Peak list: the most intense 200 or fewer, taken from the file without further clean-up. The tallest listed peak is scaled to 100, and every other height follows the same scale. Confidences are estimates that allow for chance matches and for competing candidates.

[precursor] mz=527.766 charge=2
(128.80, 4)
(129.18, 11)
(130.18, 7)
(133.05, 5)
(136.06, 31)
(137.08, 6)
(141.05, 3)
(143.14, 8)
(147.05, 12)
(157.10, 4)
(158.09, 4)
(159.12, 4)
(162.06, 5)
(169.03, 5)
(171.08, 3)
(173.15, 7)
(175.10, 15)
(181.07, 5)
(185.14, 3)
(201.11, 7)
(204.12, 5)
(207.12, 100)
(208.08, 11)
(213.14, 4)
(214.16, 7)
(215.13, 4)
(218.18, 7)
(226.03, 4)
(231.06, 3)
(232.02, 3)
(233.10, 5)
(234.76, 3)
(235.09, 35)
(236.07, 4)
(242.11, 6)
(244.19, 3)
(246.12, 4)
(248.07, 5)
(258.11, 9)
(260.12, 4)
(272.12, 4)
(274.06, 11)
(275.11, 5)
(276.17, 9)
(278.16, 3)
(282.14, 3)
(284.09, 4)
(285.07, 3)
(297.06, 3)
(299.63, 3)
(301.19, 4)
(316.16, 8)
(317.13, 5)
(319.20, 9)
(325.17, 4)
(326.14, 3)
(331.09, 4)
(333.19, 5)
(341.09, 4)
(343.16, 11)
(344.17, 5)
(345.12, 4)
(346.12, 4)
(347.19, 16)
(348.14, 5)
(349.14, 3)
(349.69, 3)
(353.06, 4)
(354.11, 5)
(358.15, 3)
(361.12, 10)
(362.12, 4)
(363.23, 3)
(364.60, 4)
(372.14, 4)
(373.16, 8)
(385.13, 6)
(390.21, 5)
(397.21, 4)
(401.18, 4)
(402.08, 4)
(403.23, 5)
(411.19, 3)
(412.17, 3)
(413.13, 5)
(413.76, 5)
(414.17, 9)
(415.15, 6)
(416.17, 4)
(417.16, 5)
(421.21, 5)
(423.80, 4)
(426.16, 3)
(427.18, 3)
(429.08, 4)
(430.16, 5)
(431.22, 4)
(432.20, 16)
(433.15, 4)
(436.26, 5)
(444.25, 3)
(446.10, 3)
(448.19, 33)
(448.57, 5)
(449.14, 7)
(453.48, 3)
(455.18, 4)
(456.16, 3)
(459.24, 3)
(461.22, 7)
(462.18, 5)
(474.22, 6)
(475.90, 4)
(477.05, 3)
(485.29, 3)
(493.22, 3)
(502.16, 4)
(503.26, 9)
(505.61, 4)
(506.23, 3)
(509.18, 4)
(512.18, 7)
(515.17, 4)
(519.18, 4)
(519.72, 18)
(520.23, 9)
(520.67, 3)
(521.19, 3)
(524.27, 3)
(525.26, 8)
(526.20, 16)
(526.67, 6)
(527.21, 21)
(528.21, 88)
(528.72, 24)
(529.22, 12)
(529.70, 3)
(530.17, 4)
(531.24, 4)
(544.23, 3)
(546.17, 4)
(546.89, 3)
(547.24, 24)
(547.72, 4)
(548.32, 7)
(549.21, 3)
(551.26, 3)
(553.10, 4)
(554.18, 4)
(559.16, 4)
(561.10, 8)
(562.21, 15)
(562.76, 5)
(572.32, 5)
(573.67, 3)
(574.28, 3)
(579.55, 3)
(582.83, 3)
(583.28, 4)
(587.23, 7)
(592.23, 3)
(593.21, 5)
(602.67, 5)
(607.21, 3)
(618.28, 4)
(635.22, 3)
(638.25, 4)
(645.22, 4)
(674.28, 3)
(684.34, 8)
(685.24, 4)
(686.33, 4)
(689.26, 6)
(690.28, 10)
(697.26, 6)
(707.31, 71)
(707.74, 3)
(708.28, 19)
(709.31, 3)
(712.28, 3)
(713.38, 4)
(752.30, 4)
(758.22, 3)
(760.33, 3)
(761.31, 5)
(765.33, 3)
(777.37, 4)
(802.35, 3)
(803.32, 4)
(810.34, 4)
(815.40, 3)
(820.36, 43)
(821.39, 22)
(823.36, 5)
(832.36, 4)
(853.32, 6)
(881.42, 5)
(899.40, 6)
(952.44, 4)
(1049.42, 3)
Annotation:
147.05: y1
276.17: y2
347.19: y3
448.19: y4
547.24: y5
274.06: y5++
707.31: y6
820.36: y7
235.09: b2
607.21: b5
258.11: y2-H2O
761.31: b7-H2O
207.12: a2
690.28: b6-H2O or y6-NH3
821.39: y7 M+1
Suggested sequence: SFIC[Carbamidomethyl]VTAEK - 99%
Molecular formula: C46H75N11O15S | Explained intensity: 27% | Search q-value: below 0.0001 | Protein: Glutamyl-tRNA(Gln) amidotransferase subunit A (gatA, Q113L8) | Observed mass: 1053.517 Da

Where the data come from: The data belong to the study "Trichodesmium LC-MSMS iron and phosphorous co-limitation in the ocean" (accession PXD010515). Organism: Trichodesmium erythraeum IMS101. Protease: trypsin. Acquisition instrument: Orbitrap Fusion. Low-resolution MS/MS; allow 0.5 m/z on fragment masses.